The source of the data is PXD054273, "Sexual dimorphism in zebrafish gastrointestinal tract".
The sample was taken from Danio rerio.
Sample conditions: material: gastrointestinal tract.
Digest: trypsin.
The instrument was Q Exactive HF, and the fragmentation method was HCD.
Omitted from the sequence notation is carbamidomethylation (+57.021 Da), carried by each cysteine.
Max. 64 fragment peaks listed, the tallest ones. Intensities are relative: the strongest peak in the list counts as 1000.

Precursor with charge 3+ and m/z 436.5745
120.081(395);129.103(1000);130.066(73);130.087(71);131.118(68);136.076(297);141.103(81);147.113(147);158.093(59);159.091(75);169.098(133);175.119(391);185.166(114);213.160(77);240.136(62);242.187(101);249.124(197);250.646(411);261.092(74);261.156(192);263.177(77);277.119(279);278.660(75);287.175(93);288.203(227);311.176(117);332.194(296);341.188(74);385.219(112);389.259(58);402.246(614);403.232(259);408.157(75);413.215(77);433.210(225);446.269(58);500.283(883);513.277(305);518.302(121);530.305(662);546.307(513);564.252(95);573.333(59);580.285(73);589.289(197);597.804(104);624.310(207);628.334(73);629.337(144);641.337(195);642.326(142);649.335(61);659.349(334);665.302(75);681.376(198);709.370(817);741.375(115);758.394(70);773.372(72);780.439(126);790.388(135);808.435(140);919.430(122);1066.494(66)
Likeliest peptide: FRIEYVPAAGGK
Reliability: very strong
Formula: C61H94N16O16 | Precursor error: -1.3 ppm | Explained intensity: 45% | Bonds covered: 7 of 11 | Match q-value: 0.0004 | Species: Danio rerio | Residues the ladder does not order: F1-E4
Peak labels: [(120.081, "F immonium"), (129.103, "y_1-18"), (130.087, "y_1-17"), (136.076, "Y immonium"), (147.113, "y_1"), (240.136, "internal-PAA"), (250.646, "y_6^2"), (261.156, "y_3"), (332.194, "y_4"), (403.232, "y_5"), (500.283, "y_6"), (546.307, "b_4"), (681.376, "a_5"), (709.370, "b_5"), (780.439, "a_6"), (808.435, "b_6")]
Further peaks fit a co-eluting peptide: IKFEMEQNLR/3 at m/z 436.56, with y_1 175.119, b_2 242.187, y_2 288.203, b_3 389.259, y_3 402.246, b_4 518.302, y_4 530.305, b_5 649.335, y_5 659.349, y_6 790.388, y_7 919.430